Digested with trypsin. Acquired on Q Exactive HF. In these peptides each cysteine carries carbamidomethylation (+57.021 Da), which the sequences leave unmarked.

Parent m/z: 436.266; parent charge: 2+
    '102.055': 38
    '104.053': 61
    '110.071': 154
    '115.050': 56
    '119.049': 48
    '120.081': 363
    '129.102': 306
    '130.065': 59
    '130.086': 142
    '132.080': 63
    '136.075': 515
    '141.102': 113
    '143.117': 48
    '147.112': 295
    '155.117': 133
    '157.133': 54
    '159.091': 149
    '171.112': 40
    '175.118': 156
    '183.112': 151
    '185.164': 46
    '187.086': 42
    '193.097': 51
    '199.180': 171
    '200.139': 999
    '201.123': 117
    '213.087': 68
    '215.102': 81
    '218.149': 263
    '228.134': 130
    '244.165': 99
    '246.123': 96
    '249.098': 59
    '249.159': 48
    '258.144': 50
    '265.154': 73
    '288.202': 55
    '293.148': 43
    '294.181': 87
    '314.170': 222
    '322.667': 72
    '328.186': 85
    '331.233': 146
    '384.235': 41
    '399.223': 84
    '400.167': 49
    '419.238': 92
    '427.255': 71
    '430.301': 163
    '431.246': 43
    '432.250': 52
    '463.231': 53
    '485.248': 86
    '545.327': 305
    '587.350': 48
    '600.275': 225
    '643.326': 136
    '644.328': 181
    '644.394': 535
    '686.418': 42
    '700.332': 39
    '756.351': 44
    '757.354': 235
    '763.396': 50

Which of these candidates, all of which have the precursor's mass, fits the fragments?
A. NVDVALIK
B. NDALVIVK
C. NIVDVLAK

Answer: C
Matched b and y ions: 1 for A, 1 for B and 7 for C.

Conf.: very high, 99%
Fragment matches: y1-H2O = 129.102, y1-NH3 = 130.086, y1 = 147.112, a2 = 200.139, y2-NH3 = 201.123, y2 = 218.149, b2 = 228.134, internal VDV = 314.170, internal IVD = 328.186, y3 = 331.233, internal DVLA = 399.223, precursor-H2O²⁺ = 427.255, y4 = 430.301, y5 = 545.327, y6 = 644.394